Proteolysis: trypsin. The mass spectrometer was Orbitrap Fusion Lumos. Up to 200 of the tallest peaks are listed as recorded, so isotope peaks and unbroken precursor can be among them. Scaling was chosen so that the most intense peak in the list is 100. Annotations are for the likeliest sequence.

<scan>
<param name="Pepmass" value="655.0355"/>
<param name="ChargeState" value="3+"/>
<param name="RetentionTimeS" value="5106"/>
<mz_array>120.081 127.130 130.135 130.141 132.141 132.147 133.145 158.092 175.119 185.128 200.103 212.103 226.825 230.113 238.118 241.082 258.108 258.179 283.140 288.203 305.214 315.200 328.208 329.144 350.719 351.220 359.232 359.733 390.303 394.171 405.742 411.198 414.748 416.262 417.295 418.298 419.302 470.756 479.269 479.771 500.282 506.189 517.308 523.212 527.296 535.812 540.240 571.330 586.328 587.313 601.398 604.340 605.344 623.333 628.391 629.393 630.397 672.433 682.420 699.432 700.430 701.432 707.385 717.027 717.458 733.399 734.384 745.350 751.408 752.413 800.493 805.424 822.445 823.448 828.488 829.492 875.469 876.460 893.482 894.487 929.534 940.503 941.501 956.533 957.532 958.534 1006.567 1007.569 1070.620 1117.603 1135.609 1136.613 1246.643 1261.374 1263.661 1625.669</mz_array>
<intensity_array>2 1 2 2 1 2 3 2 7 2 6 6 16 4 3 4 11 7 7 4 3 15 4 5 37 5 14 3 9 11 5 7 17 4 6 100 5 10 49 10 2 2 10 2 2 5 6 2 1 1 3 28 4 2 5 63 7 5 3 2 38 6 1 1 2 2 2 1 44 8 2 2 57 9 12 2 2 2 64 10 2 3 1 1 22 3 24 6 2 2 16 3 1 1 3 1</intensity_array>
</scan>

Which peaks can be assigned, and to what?
175.119 [y1], 288.203 [y2], 416.262 [y3], 517.308 [y4], 604.340 [y5], 751.408 [y6], 822.445 [y7], 893.482 [y8], 1006.567 [y9], 1135.609 [y10], 1263.661 [y11], 418.298 [b1], 629.393 [b3], 700.430 [b4], 828.488 [b5], 957.532 [b6], 1070.620 [b7], 158.092 [y1-17], 500.282 [y4-17], 586.328 [y5-18], 587.313 [y5-17], 733.399 [y6-18], 734.384 [y6-17], 805.424 [y7-17], 875.469 [y8-18], 876.460 [y8-17], 1117.603 [y10-18], 1246.643 [y11-17], 623.333 [y11-18^2], 682.420 [b4-18], 940.503 [b6-17], 390.303 [a1], 601.398 [a3], 672.433 [a4], 800.493 [a5], 929.534 [a6], 185.128 [internal LA], 200.103 [internal AQ], 212.103 [internal PN], 230.113 [internal TQ], 258.108 [internal QE], 283.140 [internal PNA], 329.144 [internal AQE], 411.198 [internal PNAQ], 540.240 [internal PNAQE], 120.081 [immonium F], 305.214 [cleaved tag], 127.130 [reporter ion], 130.135 [reporter ion], 130.141 [reporter ion], 132.141 [reporter ion], 132.147 [reporter ion], 133.145 [reporter ion], 419.302 [b1+i], 605.344 [y5+i], 630.397 [b3+i], 701.432 [b4+i], 752.413 [y6+i], 823.448 [y7+i], 829.492 [b5+i], 894.487 [y8+i], 941.501 [b6-17+i], 958.534 [b6+i], 1007.569 [y9+i], 1136.613 [y10+i]

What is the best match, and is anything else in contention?
[TMTpro]-LPNAQELAAFSTQLR
Probability: 99%
Not ruled out: none

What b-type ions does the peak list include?
b1, b3, b4, b5, b6 and b7.

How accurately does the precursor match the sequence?
The calculated m/z equals 655.0359; accordingly, the error equals -0.6 ppm.

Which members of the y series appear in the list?
y1, y2, y3, y4, y5, y6, y7, y8, y9, y10 and y11.

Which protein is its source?
Citrate synthase (citZ, Q6MQB4), residues 61 to 75.